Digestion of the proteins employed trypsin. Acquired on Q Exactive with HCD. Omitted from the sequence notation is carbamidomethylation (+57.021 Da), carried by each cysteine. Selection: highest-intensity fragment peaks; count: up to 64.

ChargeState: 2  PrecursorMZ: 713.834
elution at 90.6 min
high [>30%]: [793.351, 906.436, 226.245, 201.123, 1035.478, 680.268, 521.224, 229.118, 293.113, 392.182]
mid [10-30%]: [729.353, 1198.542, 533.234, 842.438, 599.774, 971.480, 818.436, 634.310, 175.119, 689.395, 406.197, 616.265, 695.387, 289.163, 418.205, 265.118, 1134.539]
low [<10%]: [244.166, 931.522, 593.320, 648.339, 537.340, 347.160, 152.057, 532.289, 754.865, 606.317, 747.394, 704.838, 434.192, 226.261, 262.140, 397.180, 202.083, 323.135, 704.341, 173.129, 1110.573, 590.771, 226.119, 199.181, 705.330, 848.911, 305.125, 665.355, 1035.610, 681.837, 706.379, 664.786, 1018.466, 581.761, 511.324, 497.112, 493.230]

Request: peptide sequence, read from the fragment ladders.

The uncharged mass of the precursor at m/z 713.834 (2+) is 1425.653 Da.

Reading the y ions from the C-terminus, with water plus a proton (19.018) as the start:
y1 175.119: +156.101 = R
y2 289.163: +114.044 = N
y3 418.205: +129.042 = E
y4 533.234: +115.029 = D
y5 680.268: +147.034 = M(+15.99)
y6 793.351: +113.083 = L/I
y7 906.436: +113.085 = L/I
y8 1035.478: +129.042 = E
y9 1198.542: +163.064 = Y
Beyond the last y ion, up to the whole peptide (MH+): 228.12 = perhaps D + L/I, or E + V (order unknown)

Start at 1.007 (a proton) and follow the b series from the N-terminus:
b2 229.118: +228.111 = perhaps D + L/I, or E + V, or M + P (order unknown)
b3 392.182: +163.064 = Y
b4 521.224: +129.042 = E
b5 634.310: +113.086 = L/I
b6 747.394: +113.084 = L/I

So far the sequence reads [gap 228.111]YELLM(+15.99)DENR, with masses in place of the unread parts. I and L are not distinguished.

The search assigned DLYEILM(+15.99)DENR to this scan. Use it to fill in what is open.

228.111 = DL (calculated 228.111)
Peptide mass: 1425.645 Da (calculated).

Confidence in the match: very strong, 99%
Peak annotations:
  175.119 y1 +R
  289.163 y2 +N
  418.205 y3 +E
  533.234 y4 +D
  680.268 y5 +M(+15.99)
  793.351 y6 +L
  397.180 y6++
  906.436 y7 +I
  1035.478 y8 +E
  1198.542 y9 +Y
  599.774 y9++
  229.118 b2 +DL
  392.182 b3 +Y
  521.224 b4 +E
  634.310 b5 +I
  747.394 b6 +L
  616.265 y5-CH4SO
  729.353 y6-CH4SO
  842.438 y7-CH4SO
  971.480 y8-CH4SO
  1134.539 y9-CH4SO
  590.771 y9-H2O++
  201.123 a2
  493.230 a4
  606.317 a5
  265.118 internal YE-CO
  293.113 internal YE
  406.197 internal LYE